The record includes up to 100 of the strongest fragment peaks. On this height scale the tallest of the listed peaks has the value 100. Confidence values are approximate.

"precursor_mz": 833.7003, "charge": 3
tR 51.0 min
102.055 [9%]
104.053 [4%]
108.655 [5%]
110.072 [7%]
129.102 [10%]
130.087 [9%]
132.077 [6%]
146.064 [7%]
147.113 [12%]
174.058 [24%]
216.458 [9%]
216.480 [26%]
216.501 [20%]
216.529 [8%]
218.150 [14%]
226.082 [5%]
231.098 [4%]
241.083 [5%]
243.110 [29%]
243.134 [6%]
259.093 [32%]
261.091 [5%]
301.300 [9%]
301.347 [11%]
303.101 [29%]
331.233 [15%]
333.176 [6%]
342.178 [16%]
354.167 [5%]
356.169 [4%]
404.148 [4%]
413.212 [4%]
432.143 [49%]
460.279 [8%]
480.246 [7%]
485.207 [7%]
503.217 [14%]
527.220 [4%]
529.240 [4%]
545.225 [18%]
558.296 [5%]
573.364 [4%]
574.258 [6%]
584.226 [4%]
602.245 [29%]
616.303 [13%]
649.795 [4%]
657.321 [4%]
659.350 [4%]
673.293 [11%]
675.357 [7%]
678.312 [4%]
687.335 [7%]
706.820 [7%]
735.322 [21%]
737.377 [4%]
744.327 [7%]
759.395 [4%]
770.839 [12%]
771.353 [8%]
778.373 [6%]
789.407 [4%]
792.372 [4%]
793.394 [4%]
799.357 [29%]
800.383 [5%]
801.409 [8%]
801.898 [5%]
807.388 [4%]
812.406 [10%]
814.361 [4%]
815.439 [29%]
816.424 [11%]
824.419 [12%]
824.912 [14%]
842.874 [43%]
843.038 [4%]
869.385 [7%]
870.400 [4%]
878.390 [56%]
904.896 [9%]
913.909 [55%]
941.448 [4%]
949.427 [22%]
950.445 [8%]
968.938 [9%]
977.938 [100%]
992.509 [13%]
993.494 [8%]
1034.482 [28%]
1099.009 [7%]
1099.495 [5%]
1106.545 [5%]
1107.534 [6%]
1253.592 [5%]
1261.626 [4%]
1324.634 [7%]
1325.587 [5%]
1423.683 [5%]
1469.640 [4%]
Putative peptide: (ac)-MEELGAAASGAGGGGGGGEEHGGGRSNK [near certain]
Modified residues: acetylation on the N-terminus; Calculated monoisotopic mass: 2498.0840 Da; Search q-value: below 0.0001; Source protein: Protein diaphanous homolog 2 (Diaph2, O70566); Position in protein: 1-28; Observed mass: 2498.079 Da; Residues the ladder does not order: G15-E19, G22-N27
What each peak is: 147.113 is y1 | 675.357 is y7 | 812.406 is y8 | 941.448 is y9 | 649.795 is y14++ | 678.312 is y15++ | 706.820 is y16++ | 1469.640 is y17 | 735.322 is y17++ | 770.839 is y18++ | 799.357 is y19++ | 842.874 is y20++ | 878.390 is y21++ | 913.909 is y22++ | 949.427 is y23++ | 977.938 is y24++ | 1034.482 is y25++ | 1099.009 is y26++ | 174.058 is b1 | 303.101 is b2 | 432.143 is b3 | 545.225 is b4 | 602.245 is b5 | 673.293 is b6 | 744.327 is b7 | 129.102 is y1-H2O | 130.087 is y1-NH3 | 869.385 is y21-H2O++ | 904.896 is y22-H2O++ | 968.938 is y24-H2O++ | 527.220 is b4-H2O | 146.064 is a1 | 404.148 is a3 | 574.258 is a5 | 231.098 is int(EE-CO) | 241.083 is int(EE-H2O) | 243.110 is int(GAGG) | 243.134 is int(EL) | 259.093 is int(EE) | 102.055 is immonium E | 104.053 is immonium M | 110.072 is immonium H

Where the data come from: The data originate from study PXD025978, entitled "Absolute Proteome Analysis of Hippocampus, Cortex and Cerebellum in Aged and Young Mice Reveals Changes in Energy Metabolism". Taxon: Mus musculus. Experimental condition: strain: C57BL/10J; extract: SDS lysate, MED FASP LysC and trypsin digest. The proteins were cleaved with trypsin. MS2 spectra: HCD, acquired on Q Exactive HF.